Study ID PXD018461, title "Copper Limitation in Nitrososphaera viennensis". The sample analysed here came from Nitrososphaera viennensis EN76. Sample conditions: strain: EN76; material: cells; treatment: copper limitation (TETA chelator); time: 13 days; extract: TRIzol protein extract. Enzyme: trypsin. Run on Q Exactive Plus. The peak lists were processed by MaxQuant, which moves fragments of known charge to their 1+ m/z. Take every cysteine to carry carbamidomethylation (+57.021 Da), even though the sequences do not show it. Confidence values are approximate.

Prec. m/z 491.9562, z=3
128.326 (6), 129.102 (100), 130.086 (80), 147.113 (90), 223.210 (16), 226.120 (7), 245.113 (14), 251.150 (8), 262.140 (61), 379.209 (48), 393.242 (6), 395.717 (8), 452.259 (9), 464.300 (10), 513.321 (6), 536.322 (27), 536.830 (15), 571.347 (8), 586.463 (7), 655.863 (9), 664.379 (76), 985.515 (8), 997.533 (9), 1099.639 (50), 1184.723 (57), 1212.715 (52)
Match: RYNISRLPVIDK
Probability correct: 90%
Modifications: none
Molecular formula: C66H112N20O18
Monoisotopic mass: 1472.8463 Da
Error: +0.3 ppm
Intensity explained: 78%
Precursor neutral mass: 1472.847 Da
Fragment ions: 129.102 = y1-H2O | 130.086 = y1-NH3 | 147.113 = y1 | 245.113 = y2-NH3 | 262.140 = y2 | 395.717 = b6++ | 452.259 = b7++ | 571.347 = y5 | 655.863 = b11-NH3++ | 664.379 = b11++ | 1099.639 = b9 | 1184.723 = a10 | 1212.715 = b10